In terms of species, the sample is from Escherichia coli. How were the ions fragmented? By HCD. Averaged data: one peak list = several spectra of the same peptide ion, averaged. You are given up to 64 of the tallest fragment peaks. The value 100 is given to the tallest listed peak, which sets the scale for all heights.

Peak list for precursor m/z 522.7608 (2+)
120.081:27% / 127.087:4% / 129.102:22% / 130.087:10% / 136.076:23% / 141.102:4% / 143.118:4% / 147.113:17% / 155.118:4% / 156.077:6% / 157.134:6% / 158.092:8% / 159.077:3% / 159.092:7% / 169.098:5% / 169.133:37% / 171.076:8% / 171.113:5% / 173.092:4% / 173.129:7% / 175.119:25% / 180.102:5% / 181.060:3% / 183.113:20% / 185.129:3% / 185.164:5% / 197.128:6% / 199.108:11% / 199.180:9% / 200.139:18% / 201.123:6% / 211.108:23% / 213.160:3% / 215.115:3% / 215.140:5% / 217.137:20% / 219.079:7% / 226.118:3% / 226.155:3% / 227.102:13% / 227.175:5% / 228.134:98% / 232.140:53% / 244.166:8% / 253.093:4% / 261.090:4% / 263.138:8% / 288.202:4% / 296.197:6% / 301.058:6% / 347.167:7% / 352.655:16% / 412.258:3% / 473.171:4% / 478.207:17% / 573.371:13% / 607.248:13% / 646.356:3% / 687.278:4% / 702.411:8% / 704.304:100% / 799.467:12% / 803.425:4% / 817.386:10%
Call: LNIPEMN[+0.9840]GR (99%)
Intensity explained: 53%
Stretches of unproven order: L1-N2
Peak labels: {"y1-NH3": 158.092, "y1": 175.119, "int. PE-CO": 199.108, "a2": 200.139, "b2-NH3": 211.108, "y2-NH3": 215.115, "int. PE": 227.102, "b2": 228.134, "y2": 232.140, "int. EM": 261.090, "y3": 347.167, "y6++": 352.655, "int. PEMN[+0.9840]": 473.171, "y4": 478.207, "y5": 607.248, "y6-NH3": 687.278, "y6": 704.304, "y7": 817.386}